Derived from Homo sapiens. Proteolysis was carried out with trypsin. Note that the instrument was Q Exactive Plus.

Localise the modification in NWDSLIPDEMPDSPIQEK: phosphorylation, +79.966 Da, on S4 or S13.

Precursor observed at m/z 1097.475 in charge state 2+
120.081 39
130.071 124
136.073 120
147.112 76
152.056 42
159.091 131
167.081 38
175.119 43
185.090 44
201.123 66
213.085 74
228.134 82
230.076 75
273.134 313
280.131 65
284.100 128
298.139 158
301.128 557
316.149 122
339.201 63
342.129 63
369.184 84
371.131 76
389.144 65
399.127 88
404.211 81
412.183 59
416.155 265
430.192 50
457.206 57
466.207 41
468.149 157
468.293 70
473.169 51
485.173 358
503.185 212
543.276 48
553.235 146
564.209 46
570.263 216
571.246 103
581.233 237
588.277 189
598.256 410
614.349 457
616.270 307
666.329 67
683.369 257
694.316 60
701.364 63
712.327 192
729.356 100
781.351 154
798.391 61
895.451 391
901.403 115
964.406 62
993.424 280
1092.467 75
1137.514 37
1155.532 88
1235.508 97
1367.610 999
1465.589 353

Position of the modification: S13. Written out: NWDSLIPDEMPDS(+79.97)PIQEK. The site that agrees with b(5)+ at 616.270, y(8)+ at 993.424 and y(12)+ at 1465.589 is S13 and not S4.

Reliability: almost certain, 99%
Identified fragments: y(1)+ = 147.112 | immonium W = 159.091 | int(PD-CO) = 185.090 | int(SL) = 201.123 | int(PD) = 213.085 | a(2)+ = 273.134 | b(2)-NH3+ = 284.100 | int(DSL-H2O) = 298.139 | b(2)+ = 301.128 | int(DSL) = 316.149 | int(PIQ) = 339.201 | int(PDE) = 342.129 | int(WDS-H2O) = 371.131 | int(WDS) = 389.144 | b(3)-NH3+ = 399.127 | y(3)+ = 404.211 | b(3)+ = 416.155 | int(PDEM) = 473.169 | b(4)-H2O+ = 485.173 | b(4)+ = 503.185 | a(5)+ = 588.277 | b(5)-H2O+ = 598.256 | y(5)+ = 614.349 | b(5)+ = 616.270 | y(6)-H3PO4+ = 683.369 | a(6)+ = 701.364 | b(6)-NH3+ = 712.327 | b(6)+ = 729.356 | y(6)+ = 781.351 | y(7)-H3PO4+ = 798.391 | y(8)-H3PO4+ = 895.451 | y(8)+ = 993.424 | y(10)-H3PO4+ = 1155.532 | y(10)-H2O+ = 1235.508 | y(12)-H3PO4+ = 1367.610 | y(12)+ = 1465.589